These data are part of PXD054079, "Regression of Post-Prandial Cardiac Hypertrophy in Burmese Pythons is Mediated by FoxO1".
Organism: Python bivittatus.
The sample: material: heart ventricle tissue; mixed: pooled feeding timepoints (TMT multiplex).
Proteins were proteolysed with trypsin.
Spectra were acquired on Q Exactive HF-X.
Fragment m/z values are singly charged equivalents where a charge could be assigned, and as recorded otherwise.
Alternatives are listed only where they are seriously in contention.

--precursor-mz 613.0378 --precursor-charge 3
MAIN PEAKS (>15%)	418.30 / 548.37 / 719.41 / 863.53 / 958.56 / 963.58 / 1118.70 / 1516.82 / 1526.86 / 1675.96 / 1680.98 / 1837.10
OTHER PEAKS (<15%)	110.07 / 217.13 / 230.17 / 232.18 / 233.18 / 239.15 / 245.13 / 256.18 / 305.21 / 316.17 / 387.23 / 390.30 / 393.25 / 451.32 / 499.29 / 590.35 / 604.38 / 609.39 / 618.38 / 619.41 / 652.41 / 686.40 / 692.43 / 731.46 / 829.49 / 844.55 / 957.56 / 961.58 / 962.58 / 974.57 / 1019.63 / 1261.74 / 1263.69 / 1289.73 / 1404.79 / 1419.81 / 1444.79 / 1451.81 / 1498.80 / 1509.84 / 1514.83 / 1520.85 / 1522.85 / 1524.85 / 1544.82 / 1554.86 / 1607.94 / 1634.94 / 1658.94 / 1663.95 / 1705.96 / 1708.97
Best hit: [TMTpro]-IWDVRPFAPK[TMTpro] [99%]
PTMs: a TMTpro tag on the N-terminus and a TMTpro tag on K10
Molecular formula: C76[13C]14H139N17[15N]4O19
Theoretical neutral mass: 1836.0907 Da
Bonds covered: 8 of 9
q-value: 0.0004
Protein match: U5 small nuclear ribonucleoprotein 40 kDa protein (SNRNP40, A0A9F2RBV1)
Protein's organism: Python bivittatus
Precursor neutral mass: 1836.092 Da
Order not shown by the fragments: P6-F7
Marked peaks: intact tag = 305.21, PFA internal = 316.17, a1 = 390.30, b1 = 418.30, y1 = 451.32, y2 = 548.37, b2 = 604.38, y3 = 619.41, b3 = 719.41, y5 = 863.53, b5 = 974.57, y6 = 1019.63, y7 = 1118.70, a8 = 1261.74, b8 = 1289.73, y9 = 1419.81, precursor = 1837.10